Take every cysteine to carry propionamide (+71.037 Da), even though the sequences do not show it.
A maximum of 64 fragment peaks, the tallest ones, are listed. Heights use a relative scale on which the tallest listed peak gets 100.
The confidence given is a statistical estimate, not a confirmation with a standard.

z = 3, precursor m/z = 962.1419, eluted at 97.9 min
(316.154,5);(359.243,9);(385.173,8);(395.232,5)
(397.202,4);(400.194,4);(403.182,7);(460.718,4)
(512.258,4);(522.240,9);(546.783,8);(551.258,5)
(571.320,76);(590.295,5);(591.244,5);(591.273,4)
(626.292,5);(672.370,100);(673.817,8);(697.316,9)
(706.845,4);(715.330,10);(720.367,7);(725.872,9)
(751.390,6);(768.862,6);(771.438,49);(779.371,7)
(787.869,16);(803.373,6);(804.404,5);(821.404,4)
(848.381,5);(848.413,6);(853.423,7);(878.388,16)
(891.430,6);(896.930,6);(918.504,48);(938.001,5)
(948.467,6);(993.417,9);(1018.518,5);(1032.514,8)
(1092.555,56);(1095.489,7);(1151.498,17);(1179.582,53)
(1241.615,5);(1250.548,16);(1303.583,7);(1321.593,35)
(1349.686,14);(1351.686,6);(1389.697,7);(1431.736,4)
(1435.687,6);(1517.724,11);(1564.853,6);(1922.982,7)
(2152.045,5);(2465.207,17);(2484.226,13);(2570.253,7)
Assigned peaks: 359.24 = y(3), 571.32 = y(5), 672.37 = y(6), 771.44 = y(7), 918.50 = y(8), 1092.56 = y(9), 546.78 = y(9)++, 1179.58 = y(10), 590.30 = y(10)++, 1349.69 = y(12), 725.87 = y(13)++, 1241.62 = y(23)++, 316.15 = b(3), 403.18 = b(4), 715.33 = b(7), 878.39 = b(8), 993.42 = b(9), 1151.50 = b(11), 1250.55 = b(12), 1321.59 = b(13), 938.00 = y(18)-NH3++, 2152.05 = y(20)-H2O, 2465.21 = y(23)-NH3, 385.17 = b(4)-H2O, 697.32 = b(7)-H2O, 1303.58 = b(13)-H2O, 1517.72 = b(15)-H2O, 522.24 = internal LSCF, 591.24 = internal PSQYD
Top hit: DLSSPSQYDTGVALTGLSCFVTPDLAR (confidence 99%)
Mods: only the fixed ones | Chemical formula: C125H198N32O44S | Share of listed intensity explained: 74% | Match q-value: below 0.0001 | Protein: AP-3 complex subunit delta-1 (AP3D1, O14617) | Location: 119-145 | Taxon: Homo sapiens | Order taken from the database: D1-S3, P5-Q7, T10-G11, G16-L17, P23-D24, L25-R27

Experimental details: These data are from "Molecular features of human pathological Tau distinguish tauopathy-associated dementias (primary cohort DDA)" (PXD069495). Taxon: Homo sapiens. The sample: material: cerebral cortex; clinical group: Alzheimer disease; extract: sarkosyl-insoluble fraction. Digestion enzyme: trypsin. Measured on timsTOF Pro.